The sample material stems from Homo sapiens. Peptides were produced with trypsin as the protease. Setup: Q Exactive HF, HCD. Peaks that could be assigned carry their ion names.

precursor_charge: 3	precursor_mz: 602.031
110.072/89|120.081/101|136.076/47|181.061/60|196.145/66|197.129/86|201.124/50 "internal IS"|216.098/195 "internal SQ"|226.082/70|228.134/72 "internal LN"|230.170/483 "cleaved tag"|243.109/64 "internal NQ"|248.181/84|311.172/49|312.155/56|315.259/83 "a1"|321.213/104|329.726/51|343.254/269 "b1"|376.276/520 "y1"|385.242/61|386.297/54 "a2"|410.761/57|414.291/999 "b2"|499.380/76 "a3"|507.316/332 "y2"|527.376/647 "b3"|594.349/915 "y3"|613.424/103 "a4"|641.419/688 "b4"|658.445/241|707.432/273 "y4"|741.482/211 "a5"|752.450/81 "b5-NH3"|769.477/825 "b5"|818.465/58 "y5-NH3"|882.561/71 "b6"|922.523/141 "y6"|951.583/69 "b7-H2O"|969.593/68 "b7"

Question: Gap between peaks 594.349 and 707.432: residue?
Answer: The observed gap, 113.083, agrees with the residue mass of leucine or isoleucine (L/I), 113.084.

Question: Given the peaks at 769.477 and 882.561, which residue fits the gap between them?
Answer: A residue mass of 113.084, that of leucine or isoleucine (L/I), matches the observed gap of 113.084.

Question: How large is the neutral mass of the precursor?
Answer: 1803.071 Da, where the mass equals 3 times (m/z − 1.00728).

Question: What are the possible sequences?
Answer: [TMT6plex]-LALNQISQISMK[TMT6plex] (firm, 99%)

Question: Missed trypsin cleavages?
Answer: Missed sites: 0.

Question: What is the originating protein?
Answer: Ribosome-recycling factor, mitochondrial (MRRF, Q96E11), residues 128 to 139.

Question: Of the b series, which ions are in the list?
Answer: b1, b2, b3, b4, b5, b6 and b7.